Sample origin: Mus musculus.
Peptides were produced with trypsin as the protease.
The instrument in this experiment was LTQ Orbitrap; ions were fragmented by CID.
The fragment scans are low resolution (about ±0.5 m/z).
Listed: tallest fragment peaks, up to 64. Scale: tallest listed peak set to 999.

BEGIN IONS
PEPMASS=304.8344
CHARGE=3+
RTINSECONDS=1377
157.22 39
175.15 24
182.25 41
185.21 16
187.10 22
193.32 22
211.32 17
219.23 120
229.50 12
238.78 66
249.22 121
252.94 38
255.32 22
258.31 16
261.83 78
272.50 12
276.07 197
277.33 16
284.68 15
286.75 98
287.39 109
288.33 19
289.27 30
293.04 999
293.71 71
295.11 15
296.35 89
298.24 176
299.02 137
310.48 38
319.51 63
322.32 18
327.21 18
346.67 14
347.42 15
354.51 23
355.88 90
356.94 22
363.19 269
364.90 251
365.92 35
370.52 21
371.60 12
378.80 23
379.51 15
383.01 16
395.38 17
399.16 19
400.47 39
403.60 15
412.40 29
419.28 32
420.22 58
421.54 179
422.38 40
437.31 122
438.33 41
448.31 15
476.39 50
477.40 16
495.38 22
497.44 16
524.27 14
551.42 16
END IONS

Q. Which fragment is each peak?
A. y1 = 175.15, b4++ = 219.23, y4++ = 238.78, y2 or b5++ = 276.07, y5-H2O++ = 287.39, y5++ = 296.35, y6-H2O++ = 355.88, y3 = 363.19, y6++ = 364.90, y7++ = 421.54, b4 = 437.31, b4 13C = 438.33, y4 = 476.39, y4 13C = 477.40

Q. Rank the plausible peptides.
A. AIHDLSTR
Estimated probability: 99%
Close rivals: -

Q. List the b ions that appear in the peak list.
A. b4.